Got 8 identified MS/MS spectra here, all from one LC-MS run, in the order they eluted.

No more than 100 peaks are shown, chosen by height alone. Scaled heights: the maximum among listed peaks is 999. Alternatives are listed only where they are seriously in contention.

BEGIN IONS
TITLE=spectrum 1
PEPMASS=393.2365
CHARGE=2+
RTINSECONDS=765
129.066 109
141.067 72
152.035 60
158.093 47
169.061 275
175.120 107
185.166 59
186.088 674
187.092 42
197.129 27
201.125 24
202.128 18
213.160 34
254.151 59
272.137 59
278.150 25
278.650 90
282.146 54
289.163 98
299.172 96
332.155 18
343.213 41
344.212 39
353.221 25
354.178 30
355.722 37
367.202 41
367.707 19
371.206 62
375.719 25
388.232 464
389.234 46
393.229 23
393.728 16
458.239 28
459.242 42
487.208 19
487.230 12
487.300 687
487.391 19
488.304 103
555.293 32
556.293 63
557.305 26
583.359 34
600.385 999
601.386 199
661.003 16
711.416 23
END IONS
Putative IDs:
#1 GQLVVNR (confidence 99%)
Modifications: none; Explained intensity: 80%; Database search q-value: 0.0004
Peak annotations:
mz,ion
158.093,a(2)
169.061,b(2)-17
175.120,y(1)
185.166,int(LV-28)
186.088,b(2)
187.092,b(2) iso1
213.160,int(LV)
272.137,y(2)-17
282.146,b(3)-17
289.163,y(2)
299.172,b(3)
371.206,y(3)-17
388.232,y(3)
389.234,y(3) iso1
487.300,y(4)
488.304,y(4) iso1
583.359,y(5)-17
600.385,y(5)
601.386,y(5) iso1
711.416,y(6)-17

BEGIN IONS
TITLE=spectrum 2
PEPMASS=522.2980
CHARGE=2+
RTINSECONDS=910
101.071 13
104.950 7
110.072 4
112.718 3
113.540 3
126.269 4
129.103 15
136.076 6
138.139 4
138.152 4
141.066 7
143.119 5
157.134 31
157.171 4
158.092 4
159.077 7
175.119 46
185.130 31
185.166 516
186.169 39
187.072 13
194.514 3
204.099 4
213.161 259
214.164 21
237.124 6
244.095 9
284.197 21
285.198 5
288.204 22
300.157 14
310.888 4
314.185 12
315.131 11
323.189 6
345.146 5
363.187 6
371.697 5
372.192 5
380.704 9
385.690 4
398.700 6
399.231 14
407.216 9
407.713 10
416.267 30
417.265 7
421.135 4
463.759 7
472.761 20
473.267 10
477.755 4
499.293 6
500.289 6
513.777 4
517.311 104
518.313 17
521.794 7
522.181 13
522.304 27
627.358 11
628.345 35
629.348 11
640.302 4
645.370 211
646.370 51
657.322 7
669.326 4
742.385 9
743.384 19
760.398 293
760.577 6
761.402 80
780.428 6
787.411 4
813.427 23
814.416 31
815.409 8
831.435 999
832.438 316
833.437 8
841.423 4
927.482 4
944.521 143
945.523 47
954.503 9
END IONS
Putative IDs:
#1 VLADQTQIR (confidence 99%)
Modifications: none; Explained intensity: 93%; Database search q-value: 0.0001
Peak annotations:
mz,ion
101.071,imm. Q
157.134,int(LA-28)
158.092,y(1)-17
159.077,int(AD-28)
175.119,y(1)
185.130,int(LA)
185.166,a(2)
186.169,a(2) iso1
187.072,int(AD)
213.161,b(2)
214.164,b(2) iso1
244.095,int(DQ)
284.197,b(3)
285.198,b(3) iso1
288.204,y(2)
300.157,int(LAD)
314.185,y(5)-18^2+
315.131,int(ADQ)
323.189,y(5)^2+
371.697,y(6)-18^2+
372.192,y(6)-17^2+
380.704,y(6)^2+
407.216,y(7)-18^2+
407.713,y(7)-17^2+
416.267,y(3)
463.759,y(8)-18^2+
472.761,y(8)^2+
473.267,y(8)^2+ iso1
500.289,y(4)-17
517.311,y(4)
518.313,y(4) iso1
627.358,y(5)-18
628.345,y(5)-17
629.348,y(5)-17 iso1
645.370,y(5)
646.370,y(5) iso1
742.385,y(6)-18
760.398,y(6)
761.402,y(6) iso1
813.427,y(7)-18
814.416,y(7)-17
831.435,y(7)
832.438,y(7) iso1
833.437,y(7) iso2
944.521,y(8)
945.523,y(8) iso1

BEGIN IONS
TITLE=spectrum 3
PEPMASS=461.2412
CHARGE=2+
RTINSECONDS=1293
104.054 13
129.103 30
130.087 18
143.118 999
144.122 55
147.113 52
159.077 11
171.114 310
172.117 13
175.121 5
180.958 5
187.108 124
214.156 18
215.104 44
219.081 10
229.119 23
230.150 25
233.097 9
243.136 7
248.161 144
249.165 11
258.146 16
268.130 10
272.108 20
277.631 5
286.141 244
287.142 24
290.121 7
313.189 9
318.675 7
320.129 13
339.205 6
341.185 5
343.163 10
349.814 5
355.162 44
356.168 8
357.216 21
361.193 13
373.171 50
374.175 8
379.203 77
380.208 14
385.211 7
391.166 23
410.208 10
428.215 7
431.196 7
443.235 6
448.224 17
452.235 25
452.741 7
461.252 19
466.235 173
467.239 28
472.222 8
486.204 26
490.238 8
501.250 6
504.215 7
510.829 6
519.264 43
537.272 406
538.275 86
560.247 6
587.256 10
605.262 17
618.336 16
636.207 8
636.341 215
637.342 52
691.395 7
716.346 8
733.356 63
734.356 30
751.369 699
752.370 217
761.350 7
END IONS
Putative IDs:
#1 GLDVASMTK (confidence 99%)
Modifications: none; Explained intensity: 94%; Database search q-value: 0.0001
Peak annotations:
mz,ion
104.054,imm. M
129.103,y(1)-18
130.087,y(1)-17
143.118,a(2)
144.122,a(2) iso1
147.113,y(1)
159.077,int(AS)
171.114,b(2)
172.117,b(2) iso1
187.108,int(DV-28)
215.104,int(DV)
219.081,int(SM)
229.119,int(LD)
230.150,y(2)-18
233.097,int(MT)
248.161,y(2)
249.165,y(2) iso1
258.146,a(3)
268.130,b(3)-18
272.108,int(ASM-18)
286.141,b(3)
287.142,b(3) iso1
290.121,int(ASM)
318.675,y(6)^2+
320.129,int(SMT)
357.216,a(4)
361.193,y(3)-18
373.171,int(DVAS)
374.175,int(DVAS) iso1
379.203,y(3)
380.208,y(3) iso1
385.211,b(4)
391.166,int(ASMT)
448.224,y(4)-18
452.235,precursor-18^2+
466.235,y(4)
467.239,y(4) iso1
519.264,y(5)-18
537.272,y(5)
538.275,y(5) iso1
618.336,y(6)-18
636.341,y(6)
637.342,y(6) iso1
733.356,y(7)-18
734.356,y(7)-18 iso1
751.369,y(7)
752.370,y(7) iso1

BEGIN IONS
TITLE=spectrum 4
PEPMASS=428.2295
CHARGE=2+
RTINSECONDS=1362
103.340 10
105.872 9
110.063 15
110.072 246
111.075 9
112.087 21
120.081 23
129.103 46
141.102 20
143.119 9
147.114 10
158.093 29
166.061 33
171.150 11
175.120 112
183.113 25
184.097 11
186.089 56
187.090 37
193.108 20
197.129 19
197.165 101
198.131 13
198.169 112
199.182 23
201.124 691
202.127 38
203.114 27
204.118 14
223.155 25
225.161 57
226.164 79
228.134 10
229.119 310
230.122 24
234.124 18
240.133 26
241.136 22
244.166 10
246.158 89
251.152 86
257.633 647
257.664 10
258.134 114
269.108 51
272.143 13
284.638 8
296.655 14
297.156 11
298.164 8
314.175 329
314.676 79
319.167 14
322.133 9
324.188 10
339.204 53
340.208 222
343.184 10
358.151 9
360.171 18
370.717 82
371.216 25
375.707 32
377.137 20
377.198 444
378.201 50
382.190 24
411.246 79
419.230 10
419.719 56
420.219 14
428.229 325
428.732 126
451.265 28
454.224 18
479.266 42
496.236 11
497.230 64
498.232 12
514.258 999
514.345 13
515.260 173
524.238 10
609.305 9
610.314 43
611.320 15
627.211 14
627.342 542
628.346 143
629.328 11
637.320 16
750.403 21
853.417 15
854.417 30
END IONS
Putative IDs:
#1 DLLHMAR (confidence 99%)
Modifications: none; Explained intensity: 79%; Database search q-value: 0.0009
Peak annotations:
mz,ion
110.072,imm. H
111.075,imm. H iso1
112.087,imm. R-17
158.093,y(1)-17
175.120,y(1)
201.124,a(2)
202.127,a(2) iso1
223.155,int(LH-28)
229.119,b(2)
230.122,b(2) iso1
240.133,b(4)^2+
246.158,y(2)
251.152,int(LH)
257.633,y(4)^2+
258.134,y(4)^2+ iso1
269.108,int(HM)
314.175,y(5)^2+
314.676,y(5)^2+ iso1
360.171,y(3)-17
370.717,y(6)^2+
371.216,y(6)^2+ iso1
377.198,y(3)
378.201,y(3) iso1
382.190,int(LHM)
419.719,precursor-17^2+
420.219,precursor-17^2+ iso1
428.229,precursor^2+
428.732,precursor^2+ iso1
451.265,a(4)
479.266,b(4)
497.230,y(4)-17
498.232,y(4)-17 iso1
514.258,y(4)
515.260,y(4) iso1
627.342,y(5)
628.346,y(5) iso1

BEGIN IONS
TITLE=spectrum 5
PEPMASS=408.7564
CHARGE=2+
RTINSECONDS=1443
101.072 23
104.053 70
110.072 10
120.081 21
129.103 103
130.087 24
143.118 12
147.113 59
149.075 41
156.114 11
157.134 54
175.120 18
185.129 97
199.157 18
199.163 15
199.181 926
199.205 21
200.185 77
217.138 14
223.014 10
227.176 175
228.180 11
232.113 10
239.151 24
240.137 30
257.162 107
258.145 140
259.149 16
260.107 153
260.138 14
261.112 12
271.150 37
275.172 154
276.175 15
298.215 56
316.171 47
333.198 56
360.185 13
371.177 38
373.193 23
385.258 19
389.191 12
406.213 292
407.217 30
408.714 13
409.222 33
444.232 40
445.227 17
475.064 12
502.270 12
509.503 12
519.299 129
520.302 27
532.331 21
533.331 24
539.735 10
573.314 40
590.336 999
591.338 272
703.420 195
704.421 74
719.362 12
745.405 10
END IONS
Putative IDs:
#1 LIALMQK (confidence 99%)
Modifications: none; Explained intensity: 88%; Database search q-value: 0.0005
Peak annotations:
mz,ion
101.072,imm. Q
104.053,imm. M
129.103,y(1)-18
130.087,y(1)-17
147.113,y(1)
157.134,int(IA-28)
185.129,int(IA)
199.181,a(2)
200.185,a(2) iso1
227.176,b(2)
228.180,b(2) iso1
232.113,int(MQ-28)
257.162,y(2)-18
258.145,y(2)-17
259.149,y(2)-17 iso1
260.107,int(MQ)
261.112,int(MQ) iso1
275.172,y(2)
276.175,y(2) iso1
298.215,b(3)
316.171,int(ALM)
373.193,int(LMQ)
389.191,y(3)-17
406.213,y(3)
407.217,y(3) iso1
444.232,int(ALMQ)
502.270,y(4)-17
519.299,y(4)
520.302,y(4) iso1
573.314,y(5)-17
590.336,y(5)
591.338,y(5) iso1
703.420,y(6)
704.421,y(6) iso1

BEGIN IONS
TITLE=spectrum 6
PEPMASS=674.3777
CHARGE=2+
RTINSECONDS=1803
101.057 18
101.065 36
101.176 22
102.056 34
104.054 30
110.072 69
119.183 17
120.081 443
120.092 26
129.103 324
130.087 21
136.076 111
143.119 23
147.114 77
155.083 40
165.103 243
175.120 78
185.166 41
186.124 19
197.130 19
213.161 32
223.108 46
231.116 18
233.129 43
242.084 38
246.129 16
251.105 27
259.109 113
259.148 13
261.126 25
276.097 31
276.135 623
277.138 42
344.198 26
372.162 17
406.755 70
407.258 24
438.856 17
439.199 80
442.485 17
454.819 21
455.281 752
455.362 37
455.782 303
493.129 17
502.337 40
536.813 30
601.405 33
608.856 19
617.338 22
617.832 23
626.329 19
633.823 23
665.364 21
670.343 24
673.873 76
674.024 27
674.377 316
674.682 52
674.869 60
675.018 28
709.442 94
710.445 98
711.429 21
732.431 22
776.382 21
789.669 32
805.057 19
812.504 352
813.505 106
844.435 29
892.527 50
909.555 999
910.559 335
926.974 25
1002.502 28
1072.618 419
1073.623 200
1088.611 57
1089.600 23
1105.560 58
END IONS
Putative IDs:
#1 FQYPPNVTIIR (confidence 99%)
Modifications: none; Explained intensity: 70%; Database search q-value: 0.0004
Peak annotations:
mz,ion
120.081,imm. F
136.076,imm. Y
175.120,y(1)
233.129,int(YP-28)
259.109,b(2)-17
261.126,int(YP)
276.135,b(2)
277.138,b(2) iso1
406.755,y(7)^2+
407.258,y(7)^2+ iso1
439.199,b(3)
455.281,y(8)^2+
455.782,y(8)^2+ iso1
502.337,y(4)
536.813,y(9)^2+
601.405,y(5)
674.377,precursor^2+
812.504,y(7)
813.505,y(7) iso1
892.527,y(8)-17
909.555,y(8)
910.559,y(8) iso1
1072.618,y(9)
1073.623,y(9) iso1

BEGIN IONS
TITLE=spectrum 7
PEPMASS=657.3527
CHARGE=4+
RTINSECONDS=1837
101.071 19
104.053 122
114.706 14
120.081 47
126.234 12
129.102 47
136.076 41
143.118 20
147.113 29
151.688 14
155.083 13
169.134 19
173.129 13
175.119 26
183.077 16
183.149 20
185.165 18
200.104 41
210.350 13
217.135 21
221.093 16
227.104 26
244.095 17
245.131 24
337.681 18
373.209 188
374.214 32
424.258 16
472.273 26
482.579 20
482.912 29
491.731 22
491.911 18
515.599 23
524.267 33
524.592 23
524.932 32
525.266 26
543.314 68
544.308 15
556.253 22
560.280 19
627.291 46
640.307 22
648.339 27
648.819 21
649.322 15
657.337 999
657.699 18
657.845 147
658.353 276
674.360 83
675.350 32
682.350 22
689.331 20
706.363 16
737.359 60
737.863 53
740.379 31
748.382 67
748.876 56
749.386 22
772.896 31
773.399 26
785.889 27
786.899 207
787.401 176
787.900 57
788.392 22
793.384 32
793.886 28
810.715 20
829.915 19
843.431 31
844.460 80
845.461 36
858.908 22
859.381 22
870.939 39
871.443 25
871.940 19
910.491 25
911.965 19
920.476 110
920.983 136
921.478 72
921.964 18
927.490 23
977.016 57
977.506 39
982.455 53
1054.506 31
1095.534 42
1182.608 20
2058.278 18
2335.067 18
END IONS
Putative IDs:
#1 VPFTDKHELRDAYPLGLMAVPEK (confidence 90%)
Modifications: none; Explained intensity: 37%; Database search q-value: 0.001
Peak annotations:
mz,ion
104.053,imm. M
120.081,imm. F
129.102,y(1)-18
136.076,imm. Y
147.113,y(1)
169.134,a(2)
217.135,int(PF-28)
227.104,int(PE)
245.131,int(PF)
337.681,y(6)^2+
373.209,y(3)
374.214,y(3) iso1
472.273,y(4)
524.932,b(13)^3+
525.266,b(13)^3+ iso1
543.314,y(5)
674.360,y(6)
786.899,b(13)^2+
787.401,b(13)^2+ iso1
787.900,b(13)^2+ iso2
844.460,y(8)
845.461,y(8) iso1
911.965,b(16)-17^2+
920.476,b(16)^2+
920.983,b(16)^2+ iso1
921.478,b(16)^2+ iso2
977.016,b(17)^2+

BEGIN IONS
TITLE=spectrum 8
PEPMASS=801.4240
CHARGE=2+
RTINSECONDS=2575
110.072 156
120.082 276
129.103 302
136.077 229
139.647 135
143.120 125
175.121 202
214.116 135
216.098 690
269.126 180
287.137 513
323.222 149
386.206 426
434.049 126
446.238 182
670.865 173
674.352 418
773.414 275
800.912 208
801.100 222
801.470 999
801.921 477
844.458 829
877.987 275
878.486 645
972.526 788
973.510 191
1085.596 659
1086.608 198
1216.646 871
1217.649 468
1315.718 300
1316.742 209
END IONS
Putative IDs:
#1 NTAVMLQAVLDEAAR (confidence 99%)
Modifications: none; Explained intensity: 58%; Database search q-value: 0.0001
Peak annotations:
mz,ion
175.121,y(1)
216.098,b(2)
269.126,b(3)-18
287.137,b(3)
386.206,b(4)
446.238,y(4)
674.352,y(6)
773.414,y(7)
844.458,y(8)
972.526,y(9)
1085.596,y(10)
1086.608,y(10) iso1
1216.646,y(11)
1217.649,y(11) iso1
1315.718,y(12)

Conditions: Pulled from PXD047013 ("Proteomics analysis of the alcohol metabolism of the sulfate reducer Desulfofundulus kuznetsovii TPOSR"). Source organism: Desulfofundulus sp. TPOSR. Cleavage enzyme: trypsin. Recorded with HCD fragmentation (instrument: Orbitrap Exploris 480).